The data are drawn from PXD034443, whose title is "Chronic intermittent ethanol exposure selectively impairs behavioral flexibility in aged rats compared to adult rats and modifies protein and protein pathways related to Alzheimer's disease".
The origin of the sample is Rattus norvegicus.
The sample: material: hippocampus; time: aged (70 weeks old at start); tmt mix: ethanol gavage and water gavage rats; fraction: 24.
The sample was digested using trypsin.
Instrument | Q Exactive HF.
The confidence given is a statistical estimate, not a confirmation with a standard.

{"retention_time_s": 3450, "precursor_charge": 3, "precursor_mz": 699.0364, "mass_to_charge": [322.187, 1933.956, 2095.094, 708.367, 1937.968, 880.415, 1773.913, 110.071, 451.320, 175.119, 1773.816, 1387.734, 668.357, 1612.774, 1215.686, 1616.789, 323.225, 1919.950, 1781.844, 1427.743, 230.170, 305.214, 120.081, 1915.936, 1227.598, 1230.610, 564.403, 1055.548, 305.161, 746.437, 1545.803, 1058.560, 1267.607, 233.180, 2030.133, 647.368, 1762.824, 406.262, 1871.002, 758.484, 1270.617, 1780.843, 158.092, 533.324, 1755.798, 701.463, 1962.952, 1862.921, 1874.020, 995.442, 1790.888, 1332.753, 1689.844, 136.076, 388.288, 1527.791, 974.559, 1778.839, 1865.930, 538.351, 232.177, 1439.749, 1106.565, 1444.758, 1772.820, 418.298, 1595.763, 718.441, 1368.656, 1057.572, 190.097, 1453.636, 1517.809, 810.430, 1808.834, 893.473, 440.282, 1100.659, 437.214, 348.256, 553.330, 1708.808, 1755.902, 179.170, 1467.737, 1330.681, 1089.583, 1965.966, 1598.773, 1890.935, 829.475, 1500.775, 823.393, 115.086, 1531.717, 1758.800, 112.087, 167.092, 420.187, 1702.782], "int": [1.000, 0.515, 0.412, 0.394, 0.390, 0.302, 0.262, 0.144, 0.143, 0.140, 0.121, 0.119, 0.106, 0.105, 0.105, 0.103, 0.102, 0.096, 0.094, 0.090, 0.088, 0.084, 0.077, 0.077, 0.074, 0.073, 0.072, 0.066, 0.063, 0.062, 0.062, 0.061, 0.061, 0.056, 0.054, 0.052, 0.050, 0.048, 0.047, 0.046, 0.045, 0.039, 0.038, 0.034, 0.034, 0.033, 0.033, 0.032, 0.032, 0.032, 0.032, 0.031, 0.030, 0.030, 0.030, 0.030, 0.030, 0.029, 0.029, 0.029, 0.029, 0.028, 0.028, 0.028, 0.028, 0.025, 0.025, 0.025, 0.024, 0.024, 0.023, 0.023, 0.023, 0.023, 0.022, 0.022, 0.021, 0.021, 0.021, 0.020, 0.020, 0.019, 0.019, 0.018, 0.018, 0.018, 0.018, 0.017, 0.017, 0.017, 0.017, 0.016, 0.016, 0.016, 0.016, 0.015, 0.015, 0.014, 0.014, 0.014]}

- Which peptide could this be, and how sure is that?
  [TMTpro]-TFDK[TMTpro]N[Deamidated]GDGTIDFR
Conf.: 99%

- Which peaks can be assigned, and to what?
  112.087 imm(R-17), 120.081 imm(F), 158.092 y1-17, 175.119 y1, 305.161 y2-17, 305.214 cleaved tag, 322.187 y2, 406.262 b1, 420.187 y3-17, 437.214 y3, 553.330 b2, 668.357 b3, 708.367 y6, 810.430 internal FDK[TMTpro]N[Deamidated], 823.393 y7, 880.415 y8, 995.442 y9, 1100.659 b4, 1215.686 b5, 1387.734 b7, 1427.743 y10, 1444.758 b8, 1517.809 a9, 1527.791 b9-18, 1545.803 b9, 1689.844 y12, 1755.902 b11-18, 1773.913 b11, 2095.094 precursor

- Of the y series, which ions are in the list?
  y1, y2, y3, y6, y7, y8, y9, y10 and y12.

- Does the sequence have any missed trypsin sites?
  1 in total, after K4.

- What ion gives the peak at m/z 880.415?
  The peak at m/z 880.415 is y8: the last 8 residues (GDGTIDFR), charge 1+.

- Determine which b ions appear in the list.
  b1, b2, b3, b4, b5, b7, b8, b9 and b11.